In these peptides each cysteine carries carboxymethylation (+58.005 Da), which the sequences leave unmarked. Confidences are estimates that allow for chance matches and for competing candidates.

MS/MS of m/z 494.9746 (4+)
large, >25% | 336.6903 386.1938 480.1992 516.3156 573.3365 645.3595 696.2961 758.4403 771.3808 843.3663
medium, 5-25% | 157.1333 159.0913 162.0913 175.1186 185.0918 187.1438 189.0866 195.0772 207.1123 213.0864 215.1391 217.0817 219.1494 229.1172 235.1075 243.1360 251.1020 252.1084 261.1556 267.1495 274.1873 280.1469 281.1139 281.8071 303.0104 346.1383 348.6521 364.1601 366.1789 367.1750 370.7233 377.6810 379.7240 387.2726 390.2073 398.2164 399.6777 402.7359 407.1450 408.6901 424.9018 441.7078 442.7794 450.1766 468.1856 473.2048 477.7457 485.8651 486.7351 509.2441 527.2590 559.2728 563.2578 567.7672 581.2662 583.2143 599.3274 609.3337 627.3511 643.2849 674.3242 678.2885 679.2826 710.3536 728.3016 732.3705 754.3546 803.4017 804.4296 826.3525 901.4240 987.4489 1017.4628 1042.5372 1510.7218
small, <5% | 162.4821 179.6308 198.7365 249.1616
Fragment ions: 261.1556 y2, 398.2164 y3, 527.2590 y4, 674.3242 y5, 771.3808 y6, 386.1938 y6 2+, 987.4489 y8, 567.7672 y9 2+, 229.1172 b2, 366.1789 b3, 581.2662 b5, 696.2961 b6, 348.6521 b6 2+, 843.3663 b7, 509.2441 y4-H2O, 754.3546 y6-NH3, 377.6810 y6-NH3 2+, 441.7078 y7-H2O 2+, 563.2578 b5-H2O, 678.2885 b6-H2O, 643.2849 b11-H2O 2+, 468.1856 internal DHNT
Proposed peptide: LDHNTDFFSEPFEHNK
Match confidence: confident, 99%
Modifications: none
Molecular formula: C89H121N23O29
Error: -0.4 ppm
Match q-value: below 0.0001
Precursor neutral mass: 1975.869 Da

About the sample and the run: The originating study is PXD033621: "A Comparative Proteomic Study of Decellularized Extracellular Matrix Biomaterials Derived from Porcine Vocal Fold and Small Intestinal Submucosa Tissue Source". Species sampled: Sus scrofa. Conditions of this sample: material: vocal fold; treatment: decellularized. The protease used was trypsin. For these measurements the instrument was Orbitrap Fusion.